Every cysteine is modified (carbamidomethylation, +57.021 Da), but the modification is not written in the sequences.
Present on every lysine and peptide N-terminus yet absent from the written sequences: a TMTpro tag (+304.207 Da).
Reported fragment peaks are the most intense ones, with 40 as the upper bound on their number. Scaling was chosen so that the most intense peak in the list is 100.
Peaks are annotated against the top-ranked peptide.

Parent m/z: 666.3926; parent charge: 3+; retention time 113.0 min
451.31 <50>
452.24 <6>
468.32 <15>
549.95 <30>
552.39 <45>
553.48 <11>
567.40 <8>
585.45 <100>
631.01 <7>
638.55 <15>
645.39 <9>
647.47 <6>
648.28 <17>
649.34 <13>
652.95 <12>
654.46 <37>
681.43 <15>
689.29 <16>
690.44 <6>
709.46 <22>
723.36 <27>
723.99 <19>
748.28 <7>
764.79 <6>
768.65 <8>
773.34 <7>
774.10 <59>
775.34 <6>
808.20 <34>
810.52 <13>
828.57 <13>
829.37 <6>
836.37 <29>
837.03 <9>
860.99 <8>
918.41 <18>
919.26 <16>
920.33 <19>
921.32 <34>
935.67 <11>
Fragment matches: 451.31: y1 | 468.32: b6^2 | 549.95: b7^2 | 552.39: y2 | 553.48: y2 isotope | 567.40: y7^2 | 585.45: b8^2 | 681.43: y3 | 723.36: b10^2 or a4 | 773.34: y11^2 | 810.52: y4-H2O | 828.57: y4 | 935.67: b6
Match: FIVSLAYAFETK - 0.99
Explained intensity: 44%
Backbone bonds with an ion: 8 of 11
Protein's organism: Homo sapiens

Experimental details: Sampled organism(s): Homo sapiens. Sample conditions: material: retina (macular punch inferior to fovea); mixed in multiplex: post-mortem interval 12 h and 18 h, 7 donors; fraction: high pH fraction 50% acetonitrile. Proteins were digested with trypsin. The instrument in this experiment was Orbitrap Eclipse; ions were fragmented by CID. Expect fragment mass errors of up to 0.5 m/z.